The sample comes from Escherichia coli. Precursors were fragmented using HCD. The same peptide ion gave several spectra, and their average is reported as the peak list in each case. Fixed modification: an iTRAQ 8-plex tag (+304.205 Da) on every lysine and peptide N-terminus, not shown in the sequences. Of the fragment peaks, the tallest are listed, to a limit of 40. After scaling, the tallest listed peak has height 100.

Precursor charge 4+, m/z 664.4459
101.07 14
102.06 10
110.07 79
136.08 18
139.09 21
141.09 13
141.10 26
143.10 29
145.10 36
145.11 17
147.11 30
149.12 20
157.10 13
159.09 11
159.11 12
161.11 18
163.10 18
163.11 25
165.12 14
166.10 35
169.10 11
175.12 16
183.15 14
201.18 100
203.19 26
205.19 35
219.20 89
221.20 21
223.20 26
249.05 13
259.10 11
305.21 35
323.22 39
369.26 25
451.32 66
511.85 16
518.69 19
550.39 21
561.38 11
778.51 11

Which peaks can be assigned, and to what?
451.32	y1
550.39	y2
778.51	y4
369.26	b1^2
511.85	b4^2
561.38	b5^2
518.69	b6^3
305.21	whole tag

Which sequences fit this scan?
KLTAVKPIIIDVK
Conf.: 99%

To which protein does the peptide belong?
Protein/nucleic acid deglycase 2 (yhbO, P45470), residues 120 to 132.

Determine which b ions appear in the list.
b1, b4, b5 and b6.

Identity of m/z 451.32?
Assignment for m/z 451.32: y1, i.e. the last residue (K), charge 1+.